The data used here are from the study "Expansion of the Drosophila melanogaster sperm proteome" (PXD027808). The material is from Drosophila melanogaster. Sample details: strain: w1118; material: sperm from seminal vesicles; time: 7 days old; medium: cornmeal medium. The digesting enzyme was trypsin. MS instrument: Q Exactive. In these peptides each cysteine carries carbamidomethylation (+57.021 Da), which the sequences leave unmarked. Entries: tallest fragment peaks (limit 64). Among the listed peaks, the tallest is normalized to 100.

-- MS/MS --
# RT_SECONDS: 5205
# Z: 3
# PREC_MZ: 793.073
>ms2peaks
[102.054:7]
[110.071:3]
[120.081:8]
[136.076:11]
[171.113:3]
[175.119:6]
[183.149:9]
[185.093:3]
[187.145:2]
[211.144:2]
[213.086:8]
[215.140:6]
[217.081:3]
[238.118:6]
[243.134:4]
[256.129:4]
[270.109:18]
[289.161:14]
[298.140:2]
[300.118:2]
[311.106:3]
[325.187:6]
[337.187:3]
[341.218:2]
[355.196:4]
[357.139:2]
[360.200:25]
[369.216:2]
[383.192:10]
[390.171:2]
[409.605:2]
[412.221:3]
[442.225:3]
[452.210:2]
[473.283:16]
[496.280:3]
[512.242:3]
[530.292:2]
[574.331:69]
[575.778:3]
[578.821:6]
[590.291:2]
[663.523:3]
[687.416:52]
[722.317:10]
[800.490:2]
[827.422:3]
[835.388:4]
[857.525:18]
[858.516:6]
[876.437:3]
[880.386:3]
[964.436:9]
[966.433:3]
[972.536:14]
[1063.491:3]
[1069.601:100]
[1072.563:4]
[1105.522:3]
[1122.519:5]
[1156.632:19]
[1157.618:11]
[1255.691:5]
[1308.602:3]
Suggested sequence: GTPINSYM[+15.9949]IEVSPDGLITLAGGR 99%
PTMs: oxidation on M8
Monoisotopic mass: 2376.1995 Da
Bond coverage: 15 of 22
Source protein: Glycerol-3-phosphate dehydrogenase (Gpo3, Q8MR87)
Protein positions: 412-434
Protein's organism: Drosophila melanogaster
Precursor neutral mass: 2376.197 Da
Stretches of unproven order: G1-P3, N5-M8, I9-E10
Fragment ions:
1069.601 → y11+
574.331 → y6+
687.416 → y7+
360.200 → y4+
1156.632 → y12+
270.109 → internal PDG
857.525 → y9+
473.283 → y5+
289.161 → y3+
972.536 → y10+
136.076 → Y immonium
383.192 → internal PDGL
722.317 → internal PINSYM[+15.9949]
183.149 → internal PI-CO
213.086 → internal PD
102.054 → E immonium
215.140 → internal IT
238.118 → b3-H2O+
578.821 → y12++
325.187 → internal PIN
175.119 → y1+
1255.691 → y13+
1122.519 → b10+
256.129 → b3+
243.134 → internal IE
1308.602 → b12+
496.280 → internal PDGLI
880.386 → b8+
412.221 → internal PINS
171.113 → internal GL
311.106 → internal YM[+15.9949]
185.093 → internal SP
300.118 → internal SPD
211.144 → internal PI
800.490 → y8+
187.145 → internal IT-CO
341.218 → a4+
369.216 → b4+
390.171 → internal M[+15.9949]IE
357.139 → internal SPDG